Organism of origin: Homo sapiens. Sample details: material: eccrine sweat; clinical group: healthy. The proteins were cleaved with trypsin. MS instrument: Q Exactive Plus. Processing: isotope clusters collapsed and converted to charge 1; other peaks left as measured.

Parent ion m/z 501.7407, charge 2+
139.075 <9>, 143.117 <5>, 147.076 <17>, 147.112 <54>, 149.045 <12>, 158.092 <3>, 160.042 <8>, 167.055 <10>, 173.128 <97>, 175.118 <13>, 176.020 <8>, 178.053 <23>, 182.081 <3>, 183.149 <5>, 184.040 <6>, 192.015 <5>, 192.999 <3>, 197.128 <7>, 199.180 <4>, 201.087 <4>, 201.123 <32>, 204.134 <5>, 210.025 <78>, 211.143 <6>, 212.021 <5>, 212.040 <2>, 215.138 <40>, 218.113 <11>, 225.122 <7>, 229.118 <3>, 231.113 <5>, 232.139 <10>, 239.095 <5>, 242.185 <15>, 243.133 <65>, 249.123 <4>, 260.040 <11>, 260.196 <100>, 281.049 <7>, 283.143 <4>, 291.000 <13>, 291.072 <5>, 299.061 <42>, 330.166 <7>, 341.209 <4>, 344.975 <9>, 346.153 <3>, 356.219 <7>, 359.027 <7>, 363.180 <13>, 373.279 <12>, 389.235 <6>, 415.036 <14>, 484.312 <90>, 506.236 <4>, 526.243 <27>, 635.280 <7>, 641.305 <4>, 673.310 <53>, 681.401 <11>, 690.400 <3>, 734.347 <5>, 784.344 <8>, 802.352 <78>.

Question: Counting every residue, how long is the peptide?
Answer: It has 8 residues.

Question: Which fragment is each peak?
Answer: 175.118 -> y1 +R | 232.139 -> y2 +G | 363.180 -> y3 +M | 526.243 -> y4 +Y | 673.310 -> y5 +F | 802.352 -> y6 +E | 201.123 -> b2 +SL | 330.166 -> b3 +E | 158.092 -> y1-NH3 | 346.153 -> y3-NH3 | 784.344 -> y6-H2O | 173.128 -> a2

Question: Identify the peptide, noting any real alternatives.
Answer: SLEFYMGR, 0.99

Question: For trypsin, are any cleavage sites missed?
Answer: No missed cleavages.

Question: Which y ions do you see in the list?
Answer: y1, y2, y3, y4, y5 and y6.